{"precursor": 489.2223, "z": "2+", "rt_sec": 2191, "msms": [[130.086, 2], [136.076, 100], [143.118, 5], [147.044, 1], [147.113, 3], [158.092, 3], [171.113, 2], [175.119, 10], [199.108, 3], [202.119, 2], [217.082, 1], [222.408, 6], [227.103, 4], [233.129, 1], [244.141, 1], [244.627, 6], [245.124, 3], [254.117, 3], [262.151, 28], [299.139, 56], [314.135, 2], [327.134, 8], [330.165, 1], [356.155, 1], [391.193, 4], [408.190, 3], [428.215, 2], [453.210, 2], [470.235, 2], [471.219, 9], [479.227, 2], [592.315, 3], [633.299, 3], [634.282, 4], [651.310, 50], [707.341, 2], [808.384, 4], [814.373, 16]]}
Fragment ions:
y1	175.119
y2	262.151
y3	391.193
y4 2+	244.627
y5	651.310
y6	814.373
b2	327.134
y1-NH3	158.092
y2-H2O	244.141
y2-NH3	245.124
y4-H2O	470.235
y4-NH3	471.219
y5-H2O	633.299
y5-NH3	634.282
a2	299.139
internal PE-CO	199.108
internal ES	217.082
internal PE	227.103
internal PES	314.135
imm(Y)	136.076
Call: YYYPESR (very strong, 99%)
PTMs: none | Calculated mass: 976.4290 Da | Mass error: +1.0 ppm | Intensity explained: 87% | Bond coverage: 6 of 6 | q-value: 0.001 | Protein: Aspartate aminotransferase (KK1_024105, A0A151TL27) | Taxon: Cajanus cajan | Neutral mass: 976.430 Da

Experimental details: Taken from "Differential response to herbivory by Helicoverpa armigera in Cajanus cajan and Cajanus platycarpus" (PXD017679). The sample under study is from Cajanus cajan. Conditions of this sample: material: leaf. Peptides were generated by digestion with trypsin. Which instrument? Q Exactive HF.